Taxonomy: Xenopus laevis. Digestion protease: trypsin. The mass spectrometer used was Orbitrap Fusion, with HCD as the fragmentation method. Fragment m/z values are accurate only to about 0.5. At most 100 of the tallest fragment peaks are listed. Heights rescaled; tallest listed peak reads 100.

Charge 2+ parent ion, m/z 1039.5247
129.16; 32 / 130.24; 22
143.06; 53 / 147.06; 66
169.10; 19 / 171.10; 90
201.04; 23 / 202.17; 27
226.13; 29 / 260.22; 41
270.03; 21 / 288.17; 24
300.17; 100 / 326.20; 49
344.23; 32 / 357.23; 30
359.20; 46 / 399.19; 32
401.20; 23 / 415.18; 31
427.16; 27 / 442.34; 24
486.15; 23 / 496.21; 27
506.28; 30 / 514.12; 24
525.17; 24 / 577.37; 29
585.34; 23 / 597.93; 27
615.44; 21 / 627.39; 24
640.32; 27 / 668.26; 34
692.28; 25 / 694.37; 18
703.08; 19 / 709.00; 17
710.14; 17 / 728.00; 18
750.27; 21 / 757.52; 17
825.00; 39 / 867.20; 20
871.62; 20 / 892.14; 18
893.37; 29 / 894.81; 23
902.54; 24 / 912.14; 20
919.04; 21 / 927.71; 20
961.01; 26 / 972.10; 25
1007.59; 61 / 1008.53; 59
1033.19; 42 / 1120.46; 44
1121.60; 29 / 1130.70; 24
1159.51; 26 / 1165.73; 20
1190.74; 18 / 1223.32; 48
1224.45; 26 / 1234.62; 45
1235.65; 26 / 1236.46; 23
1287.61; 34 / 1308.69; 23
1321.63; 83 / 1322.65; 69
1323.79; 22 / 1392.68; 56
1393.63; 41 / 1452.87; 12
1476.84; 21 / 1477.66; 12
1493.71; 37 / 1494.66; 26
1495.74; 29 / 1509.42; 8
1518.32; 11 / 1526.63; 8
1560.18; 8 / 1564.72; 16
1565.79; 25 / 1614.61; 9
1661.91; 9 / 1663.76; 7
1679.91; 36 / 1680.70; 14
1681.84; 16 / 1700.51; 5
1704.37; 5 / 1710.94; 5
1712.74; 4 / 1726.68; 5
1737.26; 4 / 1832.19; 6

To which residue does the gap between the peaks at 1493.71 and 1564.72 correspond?
It works out to 71.01, which fits alanine (A) (residue mass 71.04).

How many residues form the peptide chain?
20 residues in total.

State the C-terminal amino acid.
Residue: lysine (K).

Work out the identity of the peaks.
147.06: y1 +K, 260.22: y2 +L, 359.20: y3 +V, 506.28: y4 +F, 577.37: y5 +A, 692.28: y6 +D, 893.37: y8 +SN, 1007.59: y9 +N, 1120.46: y10 +L, 1234.62: y11 +N, 1321.63: y12 +S, 1392.68: y13 +A, 1493.71: y14 +T, 1564.72: y15 +A, 1679.91: y16 +D, 171.10: b2 +AV, 300.17: b3 +E, 399.19: b4 +V, 514.12: b5 +D, 585.34: b6 +A, 129.16: y1-H2O, 496.21: b5-H2O, 668.26: b7-H2O, 143.06: a2, 486.15: a5, 1121.60: y10 13C, 1235.65: y11 13C, 1322.65: y12 13C, 1393.63: y13 13C, 1494.66: y14 13C

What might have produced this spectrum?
{"AVEVDATASNLNSNDAFVLK": "99%"}

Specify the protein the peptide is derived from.
Gelsolin (gsn.L, A0A8J1LI29), residues 566 to 585; it is shared, with other genes numbering 1.

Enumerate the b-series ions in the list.
b2, b3, b4, b5 and b6.

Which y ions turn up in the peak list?
y1, y2, y3, y4, y5, y6, y8, y9, y10, y11, y12, y13, y14, y15 and y16.

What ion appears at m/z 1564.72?
m/z 1564.72 = y15; the last 15 residues (ATASNLNSNDAFVLK), charge 1+.